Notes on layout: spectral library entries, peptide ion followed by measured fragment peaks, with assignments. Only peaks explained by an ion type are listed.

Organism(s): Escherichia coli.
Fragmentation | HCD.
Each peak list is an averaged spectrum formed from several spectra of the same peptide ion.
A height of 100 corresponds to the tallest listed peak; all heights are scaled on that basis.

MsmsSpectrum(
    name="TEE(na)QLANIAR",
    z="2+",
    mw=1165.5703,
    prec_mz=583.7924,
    ms2=[
    (101.071, 8, "immonium Q"),
    (102.055, 7, "immonium E"),
    (112.087, 14, "immonium R-NH3"),
    (158.092, 13, "y1-NH3"),
    (175.119, 100, "y1"),
    (203.103, 23, "a2"),
    (213.086, 8, "b2-H2O"),
    (229.132, 7, "y2-NH3"),
    (231.098, 17, "b2"),
    (246.157, 8, "y2"),
    (354.127, 4, "a3"),
    (359.240, 5, "y3"),
    (382.122, 7, "b3"),
    (456.257, 24, "y4-NH3"),
    (459.739, 4, "y8-H2O(2+)"),
    (460.235, 6, "y8-NH3(2+)"),
    (468.747, 41, "y8(2+)"),
    (524.265, 4, "y9-H2O(2+)"),
    (533.268, 6, "y9(2+)"),
    (544.321, 4, "y5"),
    (574.786, 4, "p-H2O(2+)"),
    (575.285, 6, "p-NH3(2+)"),
    (657.403, 4, "y6"),
    (785.462, 6, "y7"),
    (808.349, 16, "b7"),
    (893.438, 17, "a8"),
    (919.461, 13, "y8-NH3"),
    (920.451, 14, "y8-NH3 M+1"),
    (921.440, 8, "b8"),
    (964.471, 22, "a9"),
    (992.474, 6, "b9")
]
)
Confidence: very high

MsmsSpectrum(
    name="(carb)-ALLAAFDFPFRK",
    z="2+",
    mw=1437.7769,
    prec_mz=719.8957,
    ms2=[
    (115.051, 6, "b1"),
    (115.087, 1, "int AA-CO"),
    (120.081, 5, "immonium F"),
    (129.103, 2, "y1-H2O"),
    (130.087, 1, "y1-NH3"),
    (143.082, 1, "int AA"),
    (147.113, 2, "y1"),
    (157.134, 5, "int LA-CO"),
    (185.129, 9, "int LA"),
    (199.181, 4, "int LL-CO"),
    (200.140, 12, "a2"),
    (227.176, 4, "int LL"),
    (228.135, 100, "b2"),
    (245.131, 1, "int FP"),
    (256.166, 4, "int LAA"),
    (263.104, 1, "int FD"),
    (298.214, 7, "int LLA"),
    (303.215, 2, "y2"),
    (313.224, 8, "a3"),
    (334.141, 2, "int AFD"),
    (341.220, 58, "b3"),
    (369.251, 2, "int LLAA"),
    (405.177, 2, "int AAFD"),
    (412.257, 33, "b4"),
    (450.284, 1, "y3"),
    (478.755, 3, "y7(2+)"),
    (483.294, 7, "b5"),
    (514.273, 4, "y8(2+)"),
    (530.311, 4, "y4-NH3"),
    (547.337, 17, "y4"),
    (549.792, 6, "y9(2+)"),
    (606.334, 6, "y10(2+)"),
    (662.877, 2, "y11(2+)"),
    (677.380, 3, "y5-NH3"),
    (694.406, 51, "y5"),
    (792.408, 1, "y6-NH3"),
    (809.433, 18, "y6"),
    (939.483, 2, "y7-NH3"),
    (956.502, 30, "y7"),
    (1009.529, 1, "y8-H2O"),
    (1010.516, 2, "y8-NH3"),
    (1027.539, 44, "y8"),
    (1080.566, 1, "y9-H2O"),
    (1081.555, 2, "y9-NH3"),
    (1098.577, 55, "y9"),
    (1211.661, 15, "y10"),
    (1324.744, 1, "y11")
]
)
Confidence: very high

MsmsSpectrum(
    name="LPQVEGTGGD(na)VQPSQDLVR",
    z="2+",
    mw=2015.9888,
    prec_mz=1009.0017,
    ms2=[
    (101.071, 17, "immonium Q"),
    (112.088, 4, "immonium R-NH3"),
    (158.093, 10, "y1-NH3"),
    (175.119, 100, "y1"),
    (183.150, 10, "a2"),
    (211.146, 9, "b2"),
    (257.163, 7, "y2-NH3"),
    (274.189, 8, "y2"),
    (321.195, 9, "b3-H2O"),
    (339.203, 15, "b3"),
    (387.272, 80, "y3"),
    (428.182, 10, "int PSQD"),
    (438.273, 9, "b4"),
    (454.234, 10, "int PQVE"),
    (485.274, 9, "y4-NH3"),
    (502.296, 5, "y4"),
    (541.270, 4, "int PSQDL"),
    (630.361, 4, "y5"),
    (725.856, 7, "y14(2+)"),
    (814.450, 12, "y7"),
    (815.441, 5, "y7 M+1"),
    (903.953, 6, "y17(2+)"),
    (942.516, 4, "y8"),
    (943.955, 8, "y18-NH3(2+)"),
    (952.454, 17, "y18(2+)"),
    (976.435, 48, "b10"),
    (1000.002, 24, "p-H2O(2+)"),
    (1041.572, 40, "y9"),
    (1175.572, 9, "a12"),
    (1203.576, 7, "b12"),
    (1275.607, 4, "y12-NH3"),
    (1292.602, 5, "y12"),
    (1562.720, 8, "y15-NH3"),
    (1563.736, 8, "y15-NH3 M+1"),
    (1613.738, 6, "b16-NH3"),
    (1630.737, 31, "b16"),
    (1661.805, 4, "y16-NH3"),
    (1814.911, 8, "a18"),
    (1842.932, 7, "b18")
]
)
Confidence: very high

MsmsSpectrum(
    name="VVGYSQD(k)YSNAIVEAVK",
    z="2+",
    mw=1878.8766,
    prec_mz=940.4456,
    ms2=[
    (101.072, 9, "immonium Q"),
    (102.056, 10, "immonium E"),
    (129.102, 47, "y1-H2O"),
    (130.086, 34, "y1-NH3"),
    (136.076, 62, "immonium Y"),
    (147.113, 54, "y1"),
    (171.149, 100, "a2"),
    (199.144, 44, "b2"),
    (246.183, 17, "y2"),
    (256.166, 33, "b3"),
    (308.125, 10, "int GYS"),
    (317.220, 14, "y3"),
    (446.265, 16, "y4"),
    (545.331, 8, "y5"),
    (803.859, 12, "y14-H2O(2+)"),
    (841.381, 15, "y15(2+)"),
    (931.437, 9, "p-H2O(2+)"),
    (1229.549, 10, "y11-NH3"),
    (1461.673, 10, "y13"),
    (1606.709, 9, "y14-H2O"),
    (1681.762, 10, "y15")
]
)
Confidence: very high

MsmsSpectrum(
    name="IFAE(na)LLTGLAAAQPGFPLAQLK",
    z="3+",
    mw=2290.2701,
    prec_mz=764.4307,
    ms2=[
    (101.071, 14, "immonium Q"),
    (120.081, 100, "immonium F"),
    (129.102, 16, "y1-H2O"),
    (130.086, 10, "y1-NH3"),
    (147.113, 24, "y1"),
    (233.165, 94, "a2"),
    (260.197, 18, "y2"),
    (261.160, 56, "b2"),
    (282.180, 13, "int PLA"),
    (332.197, 19, "b3"),
    (335.217, 6, "y6(2+)"),
    (370.245, 7, "y3-H2O"),
    (371.228, 8, "y3-NH3"),
    (388.256, 11, "y3"),
    (399.201, 5, "int PGFP"),
    (410.240, 16, "int PLAQ"),
    (459.295, 19, "y4"),
    (485.790, 5, "y9(2+)"),
    (523.325, 5, "int PLAQL"),
    (572.377, 6, "y5"),
    (583.325, 6, "int PGFPLA"),
    (669.427, 40, "y6"),
    (816.502, 4, "y7"),
    (873.518, 6, "y8"),
    (970.569, 20, "y9"),
    (1016.071, 5, "y20(2+)"),
    (1033.566, 7, "b10-H2O"),
    (1122.627, 6, "b11"),
    (1193.659, 8, "b12"),
    (1293.712, 17, "a13"),
    (1321.735, 6, "b13")
]
)
Confidence: very high